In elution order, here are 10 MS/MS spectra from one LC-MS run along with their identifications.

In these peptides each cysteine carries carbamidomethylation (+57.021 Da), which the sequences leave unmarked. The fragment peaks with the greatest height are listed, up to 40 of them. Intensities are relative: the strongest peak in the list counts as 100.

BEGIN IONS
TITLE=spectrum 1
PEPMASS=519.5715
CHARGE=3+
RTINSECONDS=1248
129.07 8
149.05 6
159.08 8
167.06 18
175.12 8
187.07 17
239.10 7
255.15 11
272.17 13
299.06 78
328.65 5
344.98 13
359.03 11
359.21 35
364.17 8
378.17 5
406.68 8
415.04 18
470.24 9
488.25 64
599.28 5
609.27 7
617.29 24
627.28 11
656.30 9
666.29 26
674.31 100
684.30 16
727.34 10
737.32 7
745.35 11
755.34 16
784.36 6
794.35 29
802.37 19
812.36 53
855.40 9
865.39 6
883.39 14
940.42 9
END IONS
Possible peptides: {"EERPDGAGAGEESPR": "99%"}
Modifications: none
Mass error: +4.1 ppm
Cleavages seen: 10 of 14
Species: Homo sapiens
Precursor neutral mass: 1555.693 Da
Interpreted peaks: 175.12 -> y1, 272.17 -> y2, 359.21 -> y3, 488.25 -> y4, 617.29 -> y5, 674.31 -> y6, 745.35 -> y7, 802.37 -> y8, 627.28 -> b5, 684.30 -> b6, 755.34 -> b7, 378.17 -> b7^2+, 812.36 -> b8, 406.68 -> b8^2+, 883.39 -> b9, 940.42 -> b10, 255.15 -> y2-17, 470.24 -> y4-18, 599.28 -> y5-18, 656.30 -> y6-18, 328.65 -> y6-18^2+, 727.34 -> y7-18, 364.17 -> y7-18^2+, 784.36 -> y8-18, 855.40 -> y9-18, 609.27 -> b5-18, 666.29 -> b6-18, 737.32 -> b7-18, 794.35 -> b8-18, 865.39 -> b9-18, 129.07 -> GA internal, 159.08 -> GE-28 internal, 187.07 -> GE internal

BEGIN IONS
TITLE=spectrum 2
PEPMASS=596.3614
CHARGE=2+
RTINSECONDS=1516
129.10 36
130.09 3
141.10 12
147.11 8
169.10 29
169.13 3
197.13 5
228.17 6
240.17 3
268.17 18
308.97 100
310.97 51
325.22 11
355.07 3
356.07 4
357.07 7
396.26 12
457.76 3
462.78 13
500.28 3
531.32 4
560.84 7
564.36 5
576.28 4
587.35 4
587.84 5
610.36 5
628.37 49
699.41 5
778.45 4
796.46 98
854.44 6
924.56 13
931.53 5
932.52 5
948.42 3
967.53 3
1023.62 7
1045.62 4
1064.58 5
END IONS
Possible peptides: {"APVKPAPPSSLK": "99%"}
Modifications: none
Mass error: +5.0 ppm
Cleavages seen: 9 of 11
Species: Homo sapiens
Precursor neutral mass: 1190.708 Da
Interpreted peaks: 147.11 -> y1, 531.32 -> y5, 628.37 -> y6, 699.41 -> y7, 796.46 -> y8, 924.56 -> y9, 462.78 -> y9^2+, 1023.62 -> y10, 560.84 -> y11^2+, 169.10 -> b2, 268.17 -> b3, 396.26 -> b4, 564.36 -> b6, 932.52 -> b10, 1045.62 -> b11, 129.10 -> y1-18, 130.09 -> y1-17, 610.36 -> y6-18, 778.45 -> y8-18, 457.76 -> b10-18^2+, 141.10 -> a2, 240.17 -> a3, 587.35 -> precursor-18^2+, 169.13 -> PV-28 internal, 197.13 -> PV internal, 228.17 -> VK internal, 325.22 -> PVK internal

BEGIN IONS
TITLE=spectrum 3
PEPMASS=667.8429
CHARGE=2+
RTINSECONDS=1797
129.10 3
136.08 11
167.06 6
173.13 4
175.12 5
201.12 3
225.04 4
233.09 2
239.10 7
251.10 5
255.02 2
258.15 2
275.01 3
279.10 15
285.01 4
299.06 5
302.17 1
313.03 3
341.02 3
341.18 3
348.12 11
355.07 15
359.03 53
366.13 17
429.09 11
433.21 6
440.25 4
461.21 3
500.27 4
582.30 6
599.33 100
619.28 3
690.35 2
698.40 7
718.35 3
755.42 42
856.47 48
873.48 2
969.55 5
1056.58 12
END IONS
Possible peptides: {"YDSLTGVPAQQR": "99%"}
Modifications: none
Mass error: +6.5 ppm
Cleavages seen: 7 of 11
Species: Homo sapiens
Precursor neutral mass: 1333.671 Da
Interpreted peaks: 175.12 -> y1, 599.33 -> y5, 698.40 -> y6, 755.42 -> y7, 856.47 -> y8, 969.55 -> y9, 1056.58 -> y10, 279.10 -> b2, 366.13 -> b3, 582.30 -> y5-17, 348.12 -> b3-18, 461.21 -> b4-18, 619.28 -> b6-18, 718.35 -> b7-18, 251.10 -> a2, 173.13 -> SL-28 internal, 201.12 -> SL internal, 258.15 -> TGV internal, 302.17 -> SLT internal, 136.08 -> imm Y

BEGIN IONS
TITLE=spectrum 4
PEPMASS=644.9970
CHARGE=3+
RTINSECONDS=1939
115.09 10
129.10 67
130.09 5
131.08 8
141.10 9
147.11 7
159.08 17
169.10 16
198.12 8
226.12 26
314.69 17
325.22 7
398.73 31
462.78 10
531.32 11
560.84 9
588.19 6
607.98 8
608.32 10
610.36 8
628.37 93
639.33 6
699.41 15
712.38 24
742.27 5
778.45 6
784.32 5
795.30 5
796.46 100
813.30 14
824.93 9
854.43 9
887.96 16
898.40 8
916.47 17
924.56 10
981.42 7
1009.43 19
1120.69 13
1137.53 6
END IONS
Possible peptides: {"[+42.0106]-GCPQPCAPVKPAPPSSLK": "90%"}
Modifications: acetylation on the N-terminus
Mass error: +4.9 ppm
Cleavages seen: 8 of 17
Species: Homo sapiens
Precursor neutral mass: 1931.969 Da
Interpreted peaks: 147.11 -> y1, 531.32 -> y5, 628.37 -> y6, 314.69 -> y6^2+, 699.41 -> y7, 796.46 -> y8, 398.73 -> y8^2+, 924.56 -> y9, 462.78 -> y9^2+, 1120.69 -> y11, 560.84 -> y11^2+, 742.27 -> b6, 813.30 -> b7, 1009.43 -> b9, 1137.53 -> b10, 129.10 -> y1-18, 130.09 -> y1-17, 610.36 -> y6-18, 778.45 -> y8-18, 795.30 -> b7-18, 639.33 -> precursor-17^3+, 141.10 -> AP-28 internal, 169.10 -> AP internal, 198.12 -> PQ-28 internal, 226.12 -> PQ internal, 325.22 -> PVK internal

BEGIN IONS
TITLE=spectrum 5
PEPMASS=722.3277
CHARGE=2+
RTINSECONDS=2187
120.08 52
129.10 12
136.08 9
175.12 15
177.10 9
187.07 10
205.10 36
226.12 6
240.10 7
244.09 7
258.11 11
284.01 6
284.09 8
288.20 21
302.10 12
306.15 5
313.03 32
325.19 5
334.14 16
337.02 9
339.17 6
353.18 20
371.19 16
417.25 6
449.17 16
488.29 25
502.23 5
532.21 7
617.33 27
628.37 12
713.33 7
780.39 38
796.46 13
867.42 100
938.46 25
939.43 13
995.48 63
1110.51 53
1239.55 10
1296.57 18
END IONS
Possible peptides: {"FGEDGASYEAEIR": "99%"}
Modifications: none
Mass error: +6.5 ppm
Cleavages seen: 12 of 12
Species: Homo sapiens
Precursor neutral mass: 1442.641 Da
Interpreted peaks: 175.12 -> y1, 288.20 -> y2, 417.25 -> y3, 488.29 -> y4, 617.33 -> y5, 780.39 -> y6, 867.42 -> y7, 938.46 -> y8, 995.48 -> y9, 1110.51 -> y10, 1239.55 -> y11, 1296.57 -> y12, 205.10 -> b2, 334.14 -> b3, 449.17 -> b4, 177.10 -> a2, 306.15 -> a3, 187.07 -> GE internal, 244.09 -> DGA internal, 284.09 -> GED-18 internal, 302.10 -> GED internal, 120.08 -> imm F, 136.08 -> imm Y

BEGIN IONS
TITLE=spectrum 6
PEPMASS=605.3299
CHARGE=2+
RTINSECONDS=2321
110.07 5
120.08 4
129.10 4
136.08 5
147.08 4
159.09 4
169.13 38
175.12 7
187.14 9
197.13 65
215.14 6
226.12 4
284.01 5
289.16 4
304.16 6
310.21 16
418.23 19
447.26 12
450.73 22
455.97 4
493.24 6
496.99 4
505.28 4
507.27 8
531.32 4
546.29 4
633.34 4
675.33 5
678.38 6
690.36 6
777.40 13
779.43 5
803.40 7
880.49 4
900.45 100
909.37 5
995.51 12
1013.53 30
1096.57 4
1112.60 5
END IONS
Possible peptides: {"PVLPQELEER": "99%"}
Modifications: none
Mass error: +4.2 ppm
Cleavages seen: 8 of 9
Species: Homo sapiens
Precursor neutral mass: 1208.645 Da
Interpreted peaks: 175.12 -> y1, 304.16 -> y2, 546.29 -> y4, 675.33 -> y5, 803.40 -> y6, 900.45 -> y7, 450.73 -> y7^2+, 1013.53 -> y8, 507.27 -> y8^2+, 1112.60 -> y9, 197.13 -> b2, 310.21 -> b3, 169.13 -> a2, 226.12 -> PQ internal

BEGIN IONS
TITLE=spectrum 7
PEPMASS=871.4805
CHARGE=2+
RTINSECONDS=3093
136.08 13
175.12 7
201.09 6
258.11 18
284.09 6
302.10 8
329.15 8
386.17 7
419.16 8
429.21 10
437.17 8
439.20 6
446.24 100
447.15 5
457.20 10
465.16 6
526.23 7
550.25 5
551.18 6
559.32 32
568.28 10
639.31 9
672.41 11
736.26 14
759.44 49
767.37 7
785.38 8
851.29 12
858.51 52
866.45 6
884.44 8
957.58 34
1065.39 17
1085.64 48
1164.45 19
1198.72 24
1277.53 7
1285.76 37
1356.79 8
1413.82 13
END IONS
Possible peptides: {"AGEAGASLQVVSLLPSSR": "99%"}
Modifications: none
Mass error: +5.4 ppm
Cleavages seen: 13 of 17
Species: Homo sapiens
Precursor neutral mass: 1740.946 Da
Interpreted peaks: 175.12 -> y1, 446.24 -> y4, 559.32 -> y5, 672.41 -> y6, 759.44 -> y7, 858.51 -> y8, 957.58 -> y9, 1085.64 -> y10, 1198.72 -> y11, 1285.76 -> y12, 1356.79 -> y13, 1413.82 -> y14, 258.11 -> b3, 329.15 -> b4, 386.17 -> b5, 457.20 -> b6, 785.38 -> b9, 429.21 -> y4-17, 439.20 -> b6-18, 526.23 -> b7-18, 639.31 -> b8-18, 767.37 -> b9-18, 866.45 -> b10-18, 201.09 -> EA internal

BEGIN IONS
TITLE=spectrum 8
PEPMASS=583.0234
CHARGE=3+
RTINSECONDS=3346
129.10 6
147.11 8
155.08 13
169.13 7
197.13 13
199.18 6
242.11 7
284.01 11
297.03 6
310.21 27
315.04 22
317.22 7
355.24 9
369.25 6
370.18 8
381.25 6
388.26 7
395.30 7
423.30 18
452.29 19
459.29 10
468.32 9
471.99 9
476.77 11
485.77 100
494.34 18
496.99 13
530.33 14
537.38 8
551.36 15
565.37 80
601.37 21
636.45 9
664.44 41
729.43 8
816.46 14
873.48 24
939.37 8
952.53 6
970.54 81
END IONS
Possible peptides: {"PVLIAAVIPGSQAAAAGLK": "99%"}
Modifications: none
Mass error: +4.6 ppm
Cleavages seen: 16 of 18
Species: Homo sapiens
Precursor neutral mass: 1746.048 Da
Interpreted peaks: 147.11 -> y1, 317.22 -> y3, 388.26 -> y4, 459.29 -> y5, 530.33 -> y6, 601.37 -> y7, 729.43 -> y8, 816.46 -> y9, 873.48 -> y10, 970.54 -> y11, 485.77 -> y11^2+, 197.13 -> b2, 310.21 -> b3, 423.30 -> b4, 494.34 -> b5, 565.37 -> b6, 664.44 -> b7, 129.10 -> y1-18, 952.53 -> y11-18, 476.77 -> y11-18^2+, 169.13 -> a2, 395.30 -> a4, 537.38 -> a6, 636.45 -> a7, 155.08 -> PG internal, 242.11 -> PGS internal, 355.24 -> IAAV internal, 369.25 -> LIAA internal, 370.18 -> PGSQ internal, 381.25 -> AVIP internal

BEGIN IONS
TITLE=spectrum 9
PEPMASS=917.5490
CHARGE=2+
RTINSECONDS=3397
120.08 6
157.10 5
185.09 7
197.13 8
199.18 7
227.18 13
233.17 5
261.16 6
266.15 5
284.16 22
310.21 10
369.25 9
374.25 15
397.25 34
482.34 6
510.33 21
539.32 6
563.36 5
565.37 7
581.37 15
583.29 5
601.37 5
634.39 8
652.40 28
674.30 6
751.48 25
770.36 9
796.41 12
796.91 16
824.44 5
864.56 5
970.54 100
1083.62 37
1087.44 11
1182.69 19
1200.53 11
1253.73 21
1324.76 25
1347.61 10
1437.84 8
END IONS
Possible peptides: {"SPVLIAAVIPGSQAAAAGLK": "90%"}
Modifications: none
Mass error: +6.0 ppm
Cleavages seen: 9 of 19
Species: Homo sapiens
Precursor neutral mass: 1833.083 Da
Interpreted peaks: 601.37 -> y7, 970.54 -> y11, 1083.62 -> y12, 1182.69 -> y13, 1253.73 -> y14, 1324.76 -> y15, 1437.84 -> y16, 185.09 -> b2, 284.16 -> b3, 397.25 -> b4, 510.33 -> b5, 581.37 -> b6, 652.40 -> b7, 751.48 -> b8, 864.56 -> b9, 266.15 -> b3-18, 563.36 -> b6-18, 634.39 -> b7-18, 157.10 -> a2, 369.25 -> a4, 482.34 -> a5, 197.13 -> PV internal, 199.18 -> LI-28 internal, 227.18 -> LI internal, 310.21 -> PVL internal, 565.37 -> PVLIAA internal

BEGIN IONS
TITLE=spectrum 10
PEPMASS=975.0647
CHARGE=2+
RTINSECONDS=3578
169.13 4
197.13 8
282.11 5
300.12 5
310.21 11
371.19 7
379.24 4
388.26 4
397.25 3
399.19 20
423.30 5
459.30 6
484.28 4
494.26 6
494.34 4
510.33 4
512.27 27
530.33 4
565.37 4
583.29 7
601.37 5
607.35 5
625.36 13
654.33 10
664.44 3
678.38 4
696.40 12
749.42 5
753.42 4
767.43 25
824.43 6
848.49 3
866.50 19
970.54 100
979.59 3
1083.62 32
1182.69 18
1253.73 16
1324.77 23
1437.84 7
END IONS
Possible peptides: {"DSPVLIAAVIPGSQAAAAGLK": "99%"}
Modifications: none
Mass error: +8.0 ppm
Cleavages seen: 12 of 20
Species: Homo sapiens
Precursor neutral mass: 1948.115 Da
Interpreted peaks: 388.26 -> y4, 459.30 -> y5, 530.33 -> y6, 601.37 -> y7, 970.54 -> y11, 1083.62 -> y12, 1182.69 -> y13, 1253.73 -> y14, 1324.77 -> y15, 1437.84 -> y16, 300.12 -> b3, 399.19 -> b4, 512.27 -> b5, 625.36 -> b6, 696.40 -> b7, 767.43 -> b8, 866.50 -> b9, 979.59 -> b10, 282.11 -> b3-18, 494.26 -> b5-18, 607.35 -> b6-18, 678.38 -> b7-18, 749.42 -> b8-18, 848.49 -> b9-18, 371.19 -> a4, 484.28 -> a5, 169.13 -> PV-28 internal, 197.13 -> PV internal, 310.21 -> PVL internal, 397.25 -> SPVL internal, 423.30 -> PVLI internal, 494.34 -> PVLIA internal, 565.37 -> PVLIAA internal

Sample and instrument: The sample was prepared from Homo sapiens. MS/MS fragmentation: HCD.